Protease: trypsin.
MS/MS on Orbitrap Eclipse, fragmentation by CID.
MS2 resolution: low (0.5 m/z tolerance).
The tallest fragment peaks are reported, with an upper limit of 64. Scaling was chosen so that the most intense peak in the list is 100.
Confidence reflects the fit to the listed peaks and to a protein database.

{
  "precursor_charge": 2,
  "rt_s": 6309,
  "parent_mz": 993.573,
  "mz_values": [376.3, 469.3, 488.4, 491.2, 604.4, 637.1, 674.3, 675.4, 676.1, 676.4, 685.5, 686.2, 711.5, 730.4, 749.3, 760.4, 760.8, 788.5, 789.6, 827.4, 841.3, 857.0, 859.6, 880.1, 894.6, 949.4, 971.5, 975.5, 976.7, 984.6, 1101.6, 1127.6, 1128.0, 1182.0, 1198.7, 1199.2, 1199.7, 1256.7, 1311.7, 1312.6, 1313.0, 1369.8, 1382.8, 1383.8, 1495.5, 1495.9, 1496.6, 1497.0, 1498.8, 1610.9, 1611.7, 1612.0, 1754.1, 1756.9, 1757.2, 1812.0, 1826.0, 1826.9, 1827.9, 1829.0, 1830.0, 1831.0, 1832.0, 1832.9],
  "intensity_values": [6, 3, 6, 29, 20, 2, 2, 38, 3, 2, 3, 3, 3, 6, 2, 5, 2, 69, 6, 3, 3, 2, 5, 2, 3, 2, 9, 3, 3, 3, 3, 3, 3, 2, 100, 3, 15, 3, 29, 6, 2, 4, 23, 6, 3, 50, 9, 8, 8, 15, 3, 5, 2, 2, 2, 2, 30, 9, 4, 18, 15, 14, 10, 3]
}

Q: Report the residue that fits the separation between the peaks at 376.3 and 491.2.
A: Measured gap 114.9 versus residue mass 115.0: a match to aspartate (D).

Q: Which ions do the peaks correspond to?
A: y4 at 488.4, y6 at 730.4, y7 at 859.6, y9 at 1101.6, y10 at 1198.7, y11 at 1311.7, y12 at 1382.8, y13 at 1495.9, y14 at 1610.9, b1 at 376.3, b2 at 491.2, b3 at 604.4, b4 at 675.4, b5 at 788.5, b8 at 1127.6, b9 at 1256.7, b10 at 1369.8, b11 at 1498.8, b14 at 1812.0, y8-NH3 at 971.5, a5 at 760.4, precursor-H2O²⁺ at 984.6, b5 isotope at 789.6, y11 isotope at 1312.6, y12 isotope at 1383.8

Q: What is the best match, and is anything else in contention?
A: {"[TMTpro]-ADLALPIEELELTVR": "99%"}

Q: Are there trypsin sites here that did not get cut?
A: There are none.